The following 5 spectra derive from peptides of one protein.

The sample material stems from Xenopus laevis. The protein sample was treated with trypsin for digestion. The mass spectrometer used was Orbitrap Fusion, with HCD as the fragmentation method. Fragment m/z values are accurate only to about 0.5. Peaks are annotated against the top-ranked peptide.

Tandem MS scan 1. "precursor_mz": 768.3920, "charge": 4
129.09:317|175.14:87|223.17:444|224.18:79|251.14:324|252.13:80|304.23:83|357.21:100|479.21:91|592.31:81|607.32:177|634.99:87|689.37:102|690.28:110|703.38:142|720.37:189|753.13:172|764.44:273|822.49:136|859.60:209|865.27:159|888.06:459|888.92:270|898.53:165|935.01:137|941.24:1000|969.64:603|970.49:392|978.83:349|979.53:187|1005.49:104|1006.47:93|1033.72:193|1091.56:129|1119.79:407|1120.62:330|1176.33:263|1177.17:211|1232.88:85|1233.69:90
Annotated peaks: y1 at 175.14, a2 at 223.17, b2 at 251.14, b5++ at 304.23, b4 at 479.21, y5 at 592.31, b5 at 607.32, y10++ at 634.99, y6-H2O or y17+++ at 689.37, y6-NH3 at 690.28, b6-NH3 or y11++ at 703.38, b6 at 720.37, y12++ at 753.13, y21+++ at 822.49, y14++ at 859.60, y15++ at 888.06, y24+++ at 941.24, y16++ at 969.64, y25+++ at 978.83, b9 at 1005.49, y17++ at 1033.72, y19++ at 1119.79, y20++ at 1176.33, y21++ at 1232.88
Sequence: HIEVQILGDKYGNVVHLYERDCSVQR
Assignment confidence: 0.99
Alternative assignments: none in contention

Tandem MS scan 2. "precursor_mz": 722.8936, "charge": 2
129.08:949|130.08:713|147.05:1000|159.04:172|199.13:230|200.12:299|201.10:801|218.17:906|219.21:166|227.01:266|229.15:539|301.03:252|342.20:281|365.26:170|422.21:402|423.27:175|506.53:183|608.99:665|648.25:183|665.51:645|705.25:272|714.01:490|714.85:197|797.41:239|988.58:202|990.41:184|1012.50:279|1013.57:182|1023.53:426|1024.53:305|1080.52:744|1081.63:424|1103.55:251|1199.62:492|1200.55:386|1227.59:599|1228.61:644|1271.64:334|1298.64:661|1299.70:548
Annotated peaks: y1-H2O at 129.08, y1 at 147.05, y2-H2O at 200.12, a2 at 201.10, y2 at 218.17, b2 at 229.15, b3 at 342.20, y3 at 365.26, y4 at 422.21, y11++ at 608.99, y6 at 648.25, y12++ at 665.51, y7 at 705.25, prec-H2O++ at 714.01, b7 at 797.41, y9 at 990.41, b9 at 1023.53, b9 13C at 1024.53, b10 at 1080.52, b10 13C at 1081.63, y10 at 1103.55, y11-NH3 or a11 at 1199.62, b11 at 1227.59, b12 at 1298.64, b12 13C at 1299.70
Sequence: DILLREGPEGFAK
Assignment confidence: 0.99
Alternative assignments: none in contention

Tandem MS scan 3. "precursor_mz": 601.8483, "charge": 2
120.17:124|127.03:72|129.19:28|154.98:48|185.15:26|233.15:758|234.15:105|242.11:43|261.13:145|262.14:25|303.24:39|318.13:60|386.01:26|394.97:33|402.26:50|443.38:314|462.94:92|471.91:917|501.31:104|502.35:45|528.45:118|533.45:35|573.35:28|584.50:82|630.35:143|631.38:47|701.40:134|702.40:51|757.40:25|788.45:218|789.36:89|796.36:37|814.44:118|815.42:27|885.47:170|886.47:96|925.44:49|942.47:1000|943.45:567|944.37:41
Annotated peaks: y1-H2O at 129.19, a2 at 233.15, b2 at 261.13, y2 at 303.24, b3 at 318.13, y3 at 402.26, y8++ at 443.38, y9-H2O++ at 462.94, y9++ at 471.91, y4 at 501.31, y10++ at 528.45, b6 at 573.35, y5 at 630.35, y5 13C at 631.38, y6 at 701.40, y7 at 788.45, y7 13C at 789.36, y8 at 885.47, y8 13C at 886.47, y9-NH3 at 925.44, y9 at 942.47, y9 13C at 943.45
Sequence: FIGPSAEVVRK
Assignment confidence: 0.99
Alternative assignments: none in contention

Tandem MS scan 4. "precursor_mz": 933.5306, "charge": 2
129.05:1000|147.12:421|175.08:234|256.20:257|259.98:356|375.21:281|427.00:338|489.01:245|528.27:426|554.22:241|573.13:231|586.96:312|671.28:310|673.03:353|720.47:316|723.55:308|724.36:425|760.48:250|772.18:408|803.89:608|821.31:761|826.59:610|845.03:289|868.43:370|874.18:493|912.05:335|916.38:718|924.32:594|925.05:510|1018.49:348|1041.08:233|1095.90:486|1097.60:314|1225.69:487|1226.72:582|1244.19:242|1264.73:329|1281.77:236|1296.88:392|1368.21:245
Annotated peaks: y1-H2O at 129.05, y1 at 147.12, y3 at 375.21, b5 at 528.27, b16++ at 803.89, y16++ at 826.59, prec-H2O++ at 924.32, y10 at 1097.60, y12 at 1225.69
Sequence: DVKGQIGAPMPGKVIDIK
Assignment confidence: 0.99
Alternative assignments: none in contention

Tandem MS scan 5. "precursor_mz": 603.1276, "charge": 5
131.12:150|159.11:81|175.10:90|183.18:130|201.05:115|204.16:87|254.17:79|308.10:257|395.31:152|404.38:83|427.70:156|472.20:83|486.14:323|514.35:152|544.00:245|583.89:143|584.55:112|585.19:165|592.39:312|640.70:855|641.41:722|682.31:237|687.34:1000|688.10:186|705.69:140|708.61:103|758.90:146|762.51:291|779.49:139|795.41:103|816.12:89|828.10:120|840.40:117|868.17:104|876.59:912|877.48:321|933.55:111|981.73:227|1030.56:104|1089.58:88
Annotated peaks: a2 at 131.12, b2 at 159.11, y1 at 175.10, y4 at 514.35, y9++ at 544.00, y10++ at 592.39, y11++ at 640.70, y18+++ at 687.34, y12++ at 705.69, y13++ at 762.51, y14++ at 828.10, b9 at 840.40, y15++ at 876.59, y17++ at 981.73
Sequence: ASPSSVDPVIPPIPMNEPPPGFRDILLR
Assignment confidence: 0.99
Alternative assignments: none in contention

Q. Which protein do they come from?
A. Pyruvate carboxylase (pc.L, A0A974D4L2).

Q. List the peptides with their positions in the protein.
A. FIGPSAEVVRK (138-148), HIEVQILGDKYGNVVHLYERDCSVQR (244-269), ASPSSVDPVIPPIPMNEPPPGFRDILLR (520-547), DILLREGPEGFAK (543-555), DVKGQIGAPMPGKVIDIK (1106-1123).

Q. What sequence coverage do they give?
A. covered=91; length=1177 residues; coverage=8%